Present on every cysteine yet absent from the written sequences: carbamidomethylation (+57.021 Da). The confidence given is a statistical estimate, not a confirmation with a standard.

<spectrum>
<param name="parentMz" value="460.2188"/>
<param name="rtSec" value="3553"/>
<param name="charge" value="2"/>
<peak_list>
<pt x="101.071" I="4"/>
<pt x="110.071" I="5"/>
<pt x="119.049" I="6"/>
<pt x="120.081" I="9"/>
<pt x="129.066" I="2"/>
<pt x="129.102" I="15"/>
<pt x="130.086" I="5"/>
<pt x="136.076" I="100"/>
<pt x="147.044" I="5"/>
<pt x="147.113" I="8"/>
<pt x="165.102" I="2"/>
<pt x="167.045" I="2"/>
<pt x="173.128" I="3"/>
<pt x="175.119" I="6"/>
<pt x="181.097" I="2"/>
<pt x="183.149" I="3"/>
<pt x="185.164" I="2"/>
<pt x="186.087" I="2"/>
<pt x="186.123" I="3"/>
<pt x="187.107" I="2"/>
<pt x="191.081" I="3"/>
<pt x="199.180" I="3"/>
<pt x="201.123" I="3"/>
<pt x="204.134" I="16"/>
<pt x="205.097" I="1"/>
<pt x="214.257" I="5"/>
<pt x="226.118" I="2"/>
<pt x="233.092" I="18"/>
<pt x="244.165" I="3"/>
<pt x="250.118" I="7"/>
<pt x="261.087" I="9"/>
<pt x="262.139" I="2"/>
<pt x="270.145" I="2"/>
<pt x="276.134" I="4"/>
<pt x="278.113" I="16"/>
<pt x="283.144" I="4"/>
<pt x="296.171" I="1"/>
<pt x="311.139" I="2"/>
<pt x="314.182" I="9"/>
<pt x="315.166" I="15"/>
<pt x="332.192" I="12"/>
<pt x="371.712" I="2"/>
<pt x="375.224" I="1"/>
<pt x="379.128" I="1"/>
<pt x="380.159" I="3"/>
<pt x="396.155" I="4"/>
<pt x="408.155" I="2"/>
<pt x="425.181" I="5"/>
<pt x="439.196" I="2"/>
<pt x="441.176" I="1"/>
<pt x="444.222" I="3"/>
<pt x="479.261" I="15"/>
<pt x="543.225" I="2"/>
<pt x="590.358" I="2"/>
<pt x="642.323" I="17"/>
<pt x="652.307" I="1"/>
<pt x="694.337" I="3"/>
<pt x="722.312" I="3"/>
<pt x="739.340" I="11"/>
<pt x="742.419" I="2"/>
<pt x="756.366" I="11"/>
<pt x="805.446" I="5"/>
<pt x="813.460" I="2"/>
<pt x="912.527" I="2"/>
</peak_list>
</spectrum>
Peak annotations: y1 +K 147.113, y2 +G 204.134, y3 +Q 332.192, y4 +F 479.261, y5 +Y 642.323, y6 +N 756.366, b2 +YN 278.113, b3 +Y 441.176, y1-H2O 129.102, y1-NH3 130.086, y2-H2O 186.123, y2-NH3 187.107, y3-H2O 314.182, y3-NH3 315.166, y6-NH3 739.340, b2-NH3 261.087, a2 250.118, QG internal 186.087, FQ internal 276.134, YF-CO internal 283.144, YF internal 311.139, NYF internal 425.181, YFQ internal 439.196, immonium Q 101.071, immonium F 120.081, immonium Y 136.076
Possible sequences:
  YNYFQGK: near certain, 99%
PTMs: none
Monoisotopic mass: 918.4236 Da
Error: -0.6 ppm
Intensity explained: 72%
Backbone bonds with an ion: 6 of 6
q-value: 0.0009
Neutral mass: 918.423 Da
Order not fixed by the main ion series: none

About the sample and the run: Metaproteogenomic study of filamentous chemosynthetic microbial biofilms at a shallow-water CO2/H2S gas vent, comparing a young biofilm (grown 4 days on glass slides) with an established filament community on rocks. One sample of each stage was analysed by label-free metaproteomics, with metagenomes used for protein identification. Sample conditions: organism: microbial mat metagenome (Epsilon- and Gammaproteobacteria); material: filamentous microbial biofilm; setting: shallow-water marine gas vent, about 3 m depth; extract: total protein, Laemmli buffer and urea, in-gel trypsin digest; method: label-free nanoLC-MS/MS, C18, Q Exactive HF, data-dependent acquisition. For digestion, trypsin was used.